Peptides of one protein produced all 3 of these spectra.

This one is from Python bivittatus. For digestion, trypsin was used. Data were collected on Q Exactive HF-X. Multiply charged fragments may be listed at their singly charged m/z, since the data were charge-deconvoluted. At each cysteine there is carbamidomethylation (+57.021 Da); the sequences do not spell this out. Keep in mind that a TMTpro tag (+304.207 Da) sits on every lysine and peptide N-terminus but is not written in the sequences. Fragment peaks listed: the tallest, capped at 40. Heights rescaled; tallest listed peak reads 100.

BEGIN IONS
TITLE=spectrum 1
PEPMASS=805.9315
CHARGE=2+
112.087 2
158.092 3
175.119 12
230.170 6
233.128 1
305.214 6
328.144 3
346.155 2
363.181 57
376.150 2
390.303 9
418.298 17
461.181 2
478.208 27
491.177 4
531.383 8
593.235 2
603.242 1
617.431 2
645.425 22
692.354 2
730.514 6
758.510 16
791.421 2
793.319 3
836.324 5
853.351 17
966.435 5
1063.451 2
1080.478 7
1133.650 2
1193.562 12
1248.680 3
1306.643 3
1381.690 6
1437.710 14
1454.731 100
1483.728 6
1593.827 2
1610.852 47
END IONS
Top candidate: LLNIPYDDGMR, confident
Peaks accounted for: 363.18 (y3+), 1610.85 (parent+), 478.21 (y4+), 645.43 (b3+), 418.30 (b1+), 853.35 (y7+), 758.51 (b4+), 175.12 (y1+), 1193.56 (y10+), 390.30 (a1+), 531.38 (b2+), 1080.48 (y9+), 305.21 (whole tag), 730.51 (a4+), 836.32 (y7-NH3+), 966.44 (y8+), 491.18 (int. PYDD), 158.09 (y1-NH3+), 1248.68 (b8+), 376.15 (int. PYD), 1063.45 (y9-NH3+), 1133.65 (b7+), 346.16 (y3-NH3+), 593.24 (y5+), 617.43 (a3+), 461.18 (y4-NH3+), 112.09 (Imm-R-NH3)

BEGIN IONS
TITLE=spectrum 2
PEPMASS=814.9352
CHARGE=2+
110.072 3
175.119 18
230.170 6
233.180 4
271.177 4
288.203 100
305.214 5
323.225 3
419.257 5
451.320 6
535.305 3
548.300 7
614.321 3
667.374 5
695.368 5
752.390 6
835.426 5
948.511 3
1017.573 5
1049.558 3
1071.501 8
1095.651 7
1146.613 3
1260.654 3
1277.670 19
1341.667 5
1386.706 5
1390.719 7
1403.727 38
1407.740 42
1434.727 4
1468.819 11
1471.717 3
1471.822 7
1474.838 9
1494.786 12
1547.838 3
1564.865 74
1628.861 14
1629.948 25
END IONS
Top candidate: NEFGM(ox)LTLDIR, confident
Peaks accounted for: 288.20 (y2+), 1277.67 (b9-CH4SO+), 175.12 (y1+), 1628.86 (parent+), 548.30 (b2+), 752.39 (b4+), 667.37 (a3+), 1341.67 (b9+), 305.21 (whole tag), 1017.57 (y9-CH4SO+), 835.43 (b5-CH4SO+), 695.37 (b3+), 419.26 (b1+), 271.18 (y2-NH3+), 1049.56 (b7-CH4SO+), 948.51 (b6-CH4SO+), 1146.61 (y10-CH4SO+)

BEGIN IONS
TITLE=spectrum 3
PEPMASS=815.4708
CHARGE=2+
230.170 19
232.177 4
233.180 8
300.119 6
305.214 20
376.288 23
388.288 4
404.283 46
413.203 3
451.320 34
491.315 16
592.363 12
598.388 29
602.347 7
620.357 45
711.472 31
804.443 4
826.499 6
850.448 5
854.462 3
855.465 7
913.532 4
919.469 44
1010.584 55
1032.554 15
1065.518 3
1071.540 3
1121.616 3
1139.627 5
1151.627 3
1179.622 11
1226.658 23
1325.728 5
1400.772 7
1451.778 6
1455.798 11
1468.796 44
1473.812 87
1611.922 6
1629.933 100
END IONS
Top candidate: VSEPSDIFK, confident
Peaks accounted for: 1629.93 (parent+), 1010.58 (y6+), 404.28 (b1+), 620.36 (b3+), 919.47 (b6+), 451.32 (y1+), 711.47 (y3+), 598.39 (y2+), 376.29 (a1+), 1226.66 (y8+), 305.21 (whole tag), 491.32 (b2+), 1032.55 (b7+), 592.36 (a3+), 1179.62 (b8+), 602.35 (b3-H2O+), 826.50 (y4+), 300.12 (int. PSD), 1139.63 (y7+), 913.53 (y5+), 804.44 (b5+), 413.20 (int. PSDI), 1121.62 (y7-H2O+), 1151.63 (a8+)

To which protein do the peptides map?
Myomesin-3 (MYOM3, A0A9F2N3M7).

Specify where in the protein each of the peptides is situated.
NEFGMLTLDIR (188-198), LLNIPYDDGMR (457-467), VSEPSDIFK (768-776).

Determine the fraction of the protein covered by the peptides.
Covered residues: 31/1423 (2%).